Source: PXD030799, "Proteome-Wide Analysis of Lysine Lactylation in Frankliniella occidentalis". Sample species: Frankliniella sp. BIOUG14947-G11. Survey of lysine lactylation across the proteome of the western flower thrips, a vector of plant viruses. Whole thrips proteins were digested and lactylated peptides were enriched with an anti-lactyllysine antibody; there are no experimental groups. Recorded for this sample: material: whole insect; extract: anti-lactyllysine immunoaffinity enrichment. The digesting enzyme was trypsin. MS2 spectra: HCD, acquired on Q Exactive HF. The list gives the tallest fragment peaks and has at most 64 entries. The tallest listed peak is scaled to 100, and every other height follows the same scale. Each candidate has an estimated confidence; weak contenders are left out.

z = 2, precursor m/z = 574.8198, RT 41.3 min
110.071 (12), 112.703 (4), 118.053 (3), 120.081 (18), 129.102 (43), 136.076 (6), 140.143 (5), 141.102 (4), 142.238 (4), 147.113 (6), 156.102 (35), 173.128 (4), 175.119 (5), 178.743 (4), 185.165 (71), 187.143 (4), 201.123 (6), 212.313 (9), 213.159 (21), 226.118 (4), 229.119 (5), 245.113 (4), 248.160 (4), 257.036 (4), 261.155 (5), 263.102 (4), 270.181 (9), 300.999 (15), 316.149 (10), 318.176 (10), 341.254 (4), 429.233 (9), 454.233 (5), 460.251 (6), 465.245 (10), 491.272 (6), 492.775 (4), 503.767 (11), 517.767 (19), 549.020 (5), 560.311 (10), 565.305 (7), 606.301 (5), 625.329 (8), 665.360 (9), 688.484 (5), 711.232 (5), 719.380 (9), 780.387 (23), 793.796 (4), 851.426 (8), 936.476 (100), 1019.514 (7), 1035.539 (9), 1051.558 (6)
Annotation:
120.08  imm(F)
129.10  y1-H2O
147.11  y1
185.17  a2
213.16  b2
261.16  y2
270.18  b3
316.15  internal DK(+72.02)
318.18  y3
465.25  y4
665.36  y5
780.39  y6
936.48  y8
1035.54  y9
Proposed sequence: LVGVDK(+72.02)FGNK
Est. probability: 90%
Molecular formula: C52H85N13O16
Cleavages seen: 9 of 9
Order not fixed by the main ion series: none